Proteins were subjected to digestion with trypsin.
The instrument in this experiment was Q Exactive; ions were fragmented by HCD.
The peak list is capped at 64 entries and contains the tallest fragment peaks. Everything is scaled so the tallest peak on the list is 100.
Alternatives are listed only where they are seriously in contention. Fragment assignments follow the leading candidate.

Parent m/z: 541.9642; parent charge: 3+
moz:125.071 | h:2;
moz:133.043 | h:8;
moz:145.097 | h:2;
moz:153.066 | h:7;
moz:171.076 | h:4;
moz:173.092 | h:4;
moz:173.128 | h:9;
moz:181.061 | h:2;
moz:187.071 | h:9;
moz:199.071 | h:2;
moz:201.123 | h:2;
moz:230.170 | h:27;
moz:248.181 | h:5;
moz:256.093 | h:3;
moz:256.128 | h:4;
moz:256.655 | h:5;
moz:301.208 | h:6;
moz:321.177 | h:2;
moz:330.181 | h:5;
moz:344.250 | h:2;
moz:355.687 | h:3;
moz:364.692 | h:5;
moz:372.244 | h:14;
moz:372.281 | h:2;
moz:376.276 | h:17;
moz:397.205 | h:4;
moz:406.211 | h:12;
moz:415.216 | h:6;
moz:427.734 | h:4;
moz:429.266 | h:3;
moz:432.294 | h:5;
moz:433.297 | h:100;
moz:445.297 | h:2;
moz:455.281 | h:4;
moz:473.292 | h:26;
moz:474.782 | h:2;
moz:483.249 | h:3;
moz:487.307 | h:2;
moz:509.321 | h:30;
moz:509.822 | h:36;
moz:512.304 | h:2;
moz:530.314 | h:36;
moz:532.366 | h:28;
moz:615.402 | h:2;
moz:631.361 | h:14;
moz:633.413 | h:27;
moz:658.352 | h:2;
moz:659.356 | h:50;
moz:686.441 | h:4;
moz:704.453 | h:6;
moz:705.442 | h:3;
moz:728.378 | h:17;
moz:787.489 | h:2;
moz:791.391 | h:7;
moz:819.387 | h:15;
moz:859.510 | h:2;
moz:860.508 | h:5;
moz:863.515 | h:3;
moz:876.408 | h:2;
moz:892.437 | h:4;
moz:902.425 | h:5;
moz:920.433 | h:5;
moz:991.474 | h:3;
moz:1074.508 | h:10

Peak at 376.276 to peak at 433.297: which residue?
The difference is 57.021, which corresponds to glycine (G), residue mass 57.021.

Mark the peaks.
133.043 immonium C(cam) | 145.097 int. AT-CO | 173.092 int. AT | 173.128 int. TV-CO | 187.071 int. GE | 201.123 int. TV | 230.170 cleaved tag | 301.208 b1 | 344.250 a2 | 372.244 b2 | 376.276 y1 | 433.297 y2 | 445.297 a3 | 455.281 b3-H2O | 473.292 b3 | 512.304 b4-H2O | 530.314 b4 | 532.366 y3 | 615.402 y4-H2O | 631.361 a5 | 633.413 y4 | 659.356 b5 | 686.441 y5-H2O | 704.453 y5 | 787.489 y6-H2O | 791.391 a6 | 819.387 b6 | 892.437 a7 | 902.425 b7-H2O | 920.433 b7 | 991.474 b8 | 1074.508 b9-H2O

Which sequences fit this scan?
[+229.1629]-AATGEC[+57.0215]TATVGK[+229.1629], probability 0.99

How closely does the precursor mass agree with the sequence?
The m/z should be 541.9641 in theory, so the error is +0.3 ppm.

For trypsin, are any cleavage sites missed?
No.

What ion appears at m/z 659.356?
Peak m/z 659.356 -> b5: the first 5 residues (AATGE), charge 1+.

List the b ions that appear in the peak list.
b1, b2, b3, b4, b5, b6, b7 and b8.